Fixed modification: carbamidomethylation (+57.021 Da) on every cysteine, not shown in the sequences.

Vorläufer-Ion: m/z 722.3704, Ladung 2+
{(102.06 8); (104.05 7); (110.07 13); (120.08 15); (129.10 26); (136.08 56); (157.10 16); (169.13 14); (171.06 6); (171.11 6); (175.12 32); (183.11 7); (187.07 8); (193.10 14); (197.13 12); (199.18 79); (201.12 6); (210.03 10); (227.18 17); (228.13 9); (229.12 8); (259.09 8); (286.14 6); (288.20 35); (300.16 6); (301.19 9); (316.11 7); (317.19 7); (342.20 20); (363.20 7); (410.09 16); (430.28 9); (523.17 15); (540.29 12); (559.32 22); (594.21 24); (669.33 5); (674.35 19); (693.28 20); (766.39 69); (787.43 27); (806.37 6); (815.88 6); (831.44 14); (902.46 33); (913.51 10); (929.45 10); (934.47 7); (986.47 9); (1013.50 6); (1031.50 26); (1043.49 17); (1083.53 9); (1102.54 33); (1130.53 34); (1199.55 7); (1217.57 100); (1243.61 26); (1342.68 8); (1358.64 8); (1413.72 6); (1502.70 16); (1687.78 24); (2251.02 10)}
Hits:
1) LIDAEDLDELAAR (99%)
Modifications: none; Elemental formula: C61H102N16O24; Monoisotopic mass: 1442.7253 Da; Bond coverage: 10 of 12; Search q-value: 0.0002; From protein: Phosphomannomutase (SRIMR7_14780, A0ABY3Z1I0); Protein positions: 31-43; Species: Streptomyces rimosus; Neutral mass: 1442.726 Da
Peak labels:
immonium E: 102.06
y1: 175.12
a2: 199.18
b2: 227.18
internal-IDA: 300.16
internal-DAE: 316.11
y3: 317.19
b3: 342.20
y4: 430.28
y5: 559.32
y6: 674.35
y7: 787.43
y8: 902.46
y9-H2O: 1013.50
y9: 1031.50
y10: 1102.54
y11-H2O: 1199.55
y11: 1217.57

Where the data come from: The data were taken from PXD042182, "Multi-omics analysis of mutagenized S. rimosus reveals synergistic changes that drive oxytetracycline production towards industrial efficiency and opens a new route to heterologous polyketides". The origin of the sample is Streptomyces rimosus subsp. rimosus. Recorded for this sample: material: cells. Digestion enzyme: trypsin. What were the spectra measured on? Q Exactive HF. Fragment m/z values are singly charged equivalents where a charge could be assigned, and as recorded otherwise.